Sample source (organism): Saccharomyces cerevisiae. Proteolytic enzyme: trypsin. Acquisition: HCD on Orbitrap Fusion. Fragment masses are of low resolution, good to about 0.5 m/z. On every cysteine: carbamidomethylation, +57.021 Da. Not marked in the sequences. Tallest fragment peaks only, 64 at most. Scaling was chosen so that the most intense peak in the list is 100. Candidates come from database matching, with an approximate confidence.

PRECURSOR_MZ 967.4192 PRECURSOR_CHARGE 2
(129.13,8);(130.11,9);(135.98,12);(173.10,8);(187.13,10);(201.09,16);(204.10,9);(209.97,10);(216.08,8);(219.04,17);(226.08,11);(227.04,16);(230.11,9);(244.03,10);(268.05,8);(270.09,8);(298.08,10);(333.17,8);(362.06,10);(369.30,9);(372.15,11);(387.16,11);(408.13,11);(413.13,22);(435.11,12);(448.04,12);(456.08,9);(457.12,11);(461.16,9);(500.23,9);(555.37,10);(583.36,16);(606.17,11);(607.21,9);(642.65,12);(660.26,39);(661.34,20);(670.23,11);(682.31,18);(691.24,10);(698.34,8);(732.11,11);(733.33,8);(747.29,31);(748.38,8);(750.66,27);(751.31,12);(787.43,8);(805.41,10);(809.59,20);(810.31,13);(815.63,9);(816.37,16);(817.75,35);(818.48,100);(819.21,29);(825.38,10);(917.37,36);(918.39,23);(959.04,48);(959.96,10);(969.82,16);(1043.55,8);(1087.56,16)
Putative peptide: MSTDPEADGIVASPDDEGK
Probability: 99%
Not ruled out: nothing close
PTMs: none
Formula: C78H124N20O35S
Calculated mass: 1932.8259 Da
Precursor error: -1.0 ppm
Cleavages seen: 11 of 18
Protein: GRIP domain-containing protein RUD3 (RUD3, Q12234)
Protein positions: 43-61
Measured neutral mass: 1932.824 Da
Residues the ladder does not order: M1-S2, T3-D4, P5-A7, G9-I10, P14-D15, G18-K19
Fragment assignments:
818.48 → y_8+
660.26 → y_6+
917.37 → y_9+
747.29 → y_7+
819.21 → a_8+
918.39 → y_9+ isotope
219.04 → b_2+
201.09 → b_2-H2O+
1087.56 → y_11+
435.11 → b_4+
448.04 → y_4+
732.11 → b_7+
187.13 → y_2-NH3+
130.11 → y_1-NH3+
204.10 → y_2+
748.38 → y_7+ isotope
333.17 → y_3+
129.13 → y_1-H2O+